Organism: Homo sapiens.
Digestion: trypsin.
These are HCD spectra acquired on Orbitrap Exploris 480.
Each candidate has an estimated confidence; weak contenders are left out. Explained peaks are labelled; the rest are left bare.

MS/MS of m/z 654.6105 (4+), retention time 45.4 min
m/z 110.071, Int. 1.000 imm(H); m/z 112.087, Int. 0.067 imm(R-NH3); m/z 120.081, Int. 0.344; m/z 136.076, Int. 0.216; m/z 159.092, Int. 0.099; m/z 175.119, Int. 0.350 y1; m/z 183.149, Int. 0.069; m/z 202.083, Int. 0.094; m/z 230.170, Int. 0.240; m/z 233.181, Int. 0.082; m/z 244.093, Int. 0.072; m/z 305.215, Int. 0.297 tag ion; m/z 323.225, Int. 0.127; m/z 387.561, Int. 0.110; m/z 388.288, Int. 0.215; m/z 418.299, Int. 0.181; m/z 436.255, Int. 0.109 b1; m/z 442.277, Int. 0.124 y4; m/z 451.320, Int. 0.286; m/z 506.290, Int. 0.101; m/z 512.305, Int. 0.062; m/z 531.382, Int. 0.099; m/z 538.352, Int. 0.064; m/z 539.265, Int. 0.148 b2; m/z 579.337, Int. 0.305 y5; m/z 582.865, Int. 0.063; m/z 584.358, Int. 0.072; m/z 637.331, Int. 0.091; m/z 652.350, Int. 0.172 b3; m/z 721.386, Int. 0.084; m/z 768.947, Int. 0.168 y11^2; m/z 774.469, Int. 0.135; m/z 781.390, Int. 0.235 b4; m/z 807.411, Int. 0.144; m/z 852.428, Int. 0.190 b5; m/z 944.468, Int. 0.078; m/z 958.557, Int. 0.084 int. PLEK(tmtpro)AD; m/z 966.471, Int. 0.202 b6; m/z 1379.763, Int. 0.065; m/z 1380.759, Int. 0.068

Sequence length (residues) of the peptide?
18 residues long.

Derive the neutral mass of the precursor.
The expression (m/z − 1.00728) × 4 evaluates to 2614.413 Da.

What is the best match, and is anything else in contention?
(tmtpro)-MCLEANIPLEK(tmtpro)ADHPAVR 0.99